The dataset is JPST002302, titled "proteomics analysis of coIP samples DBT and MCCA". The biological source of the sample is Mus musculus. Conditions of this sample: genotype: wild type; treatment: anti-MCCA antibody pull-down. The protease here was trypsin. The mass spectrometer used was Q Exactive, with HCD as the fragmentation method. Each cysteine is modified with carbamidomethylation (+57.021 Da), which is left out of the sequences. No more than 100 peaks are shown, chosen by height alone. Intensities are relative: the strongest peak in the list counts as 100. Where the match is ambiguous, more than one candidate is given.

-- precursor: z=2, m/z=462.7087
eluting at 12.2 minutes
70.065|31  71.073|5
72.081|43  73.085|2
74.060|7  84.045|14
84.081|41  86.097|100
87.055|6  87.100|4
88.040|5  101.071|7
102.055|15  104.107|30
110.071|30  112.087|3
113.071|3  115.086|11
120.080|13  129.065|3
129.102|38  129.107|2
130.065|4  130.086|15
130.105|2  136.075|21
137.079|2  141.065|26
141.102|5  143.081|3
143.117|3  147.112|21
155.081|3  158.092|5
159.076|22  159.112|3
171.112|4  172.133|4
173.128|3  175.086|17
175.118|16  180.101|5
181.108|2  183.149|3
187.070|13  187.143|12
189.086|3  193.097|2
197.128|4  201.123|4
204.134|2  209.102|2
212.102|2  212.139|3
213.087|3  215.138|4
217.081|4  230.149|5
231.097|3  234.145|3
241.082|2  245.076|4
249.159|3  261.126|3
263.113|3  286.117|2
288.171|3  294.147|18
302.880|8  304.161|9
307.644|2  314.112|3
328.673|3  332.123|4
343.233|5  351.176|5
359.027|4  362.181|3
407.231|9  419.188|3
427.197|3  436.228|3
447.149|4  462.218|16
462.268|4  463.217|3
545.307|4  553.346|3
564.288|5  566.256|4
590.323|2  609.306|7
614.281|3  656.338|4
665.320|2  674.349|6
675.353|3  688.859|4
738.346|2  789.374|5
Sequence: ADEW[+15.9949]LM[+15.9949]K (likely)
Peak identities: 84.045 immonium E-18, 84.081 immonium K-17, 86.097 immonium L/I, 87.100 immonium L/I 13C, 88.040 immonium D, 102.055 immonium E, 129.102 y1-18, 130.086 y1-17, 147.112 y1, 159.076 a2, 187.070 b2, 230.149 y2-64, 294.147 y2, 343.233 y3-64, 407.231 y3, 447.149 int(DEW[+15.9949]), 545.307 y4-64, 609.306 y4, 674.349 y5-64, 675.353 y5-64 13C, 738.346 y5, 789.374 y6-64